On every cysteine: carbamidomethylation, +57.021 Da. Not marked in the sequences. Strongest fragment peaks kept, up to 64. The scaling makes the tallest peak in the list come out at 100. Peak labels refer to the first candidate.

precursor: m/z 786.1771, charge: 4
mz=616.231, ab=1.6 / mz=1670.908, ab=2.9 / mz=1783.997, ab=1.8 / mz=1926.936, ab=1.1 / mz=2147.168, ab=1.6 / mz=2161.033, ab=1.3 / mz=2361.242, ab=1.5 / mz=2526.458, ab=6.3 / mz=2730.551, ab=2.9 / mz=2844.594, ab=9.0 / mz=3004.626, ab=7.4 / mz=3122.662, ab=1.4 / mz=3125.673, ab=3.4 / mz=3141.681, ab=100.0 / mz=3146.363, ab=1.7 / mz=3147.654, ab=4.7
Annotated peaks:
y23: 2526.458
y25: 2730.551
y26: 2844.594
y27: 3004.626
b5: 616.231
prec: 3141.681
Peptide: HCNGFPAGAEVTNRPSAWRPLVLLIPLR, 60%
Precursor neutral mass: 3140.679 Da

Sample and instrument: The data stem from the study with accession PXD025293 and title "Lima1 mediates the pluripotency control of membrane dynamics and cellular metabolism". Species sampled: Mus musculus. Proximity-biotinylated lysates (1 mg) digested with LysC/trypsin; biotinylated peptides enriched with anti-biotin antibody beads; C18 Stage tips; nanoElute C18 90 min gradient; timsTOF Pro positive mode PASEF. The sample: treatment: proximity-dependent biotinylation of Lima1 interactors; extract: anti-biotin antibody enrichment of biotinylated peptides. Proteins were cut into peptides with trypsin. Instrument: timsTOF Pro. Multiply charged fragments may be listed at their singly charged m/z, since the data were charge-deconvoluted.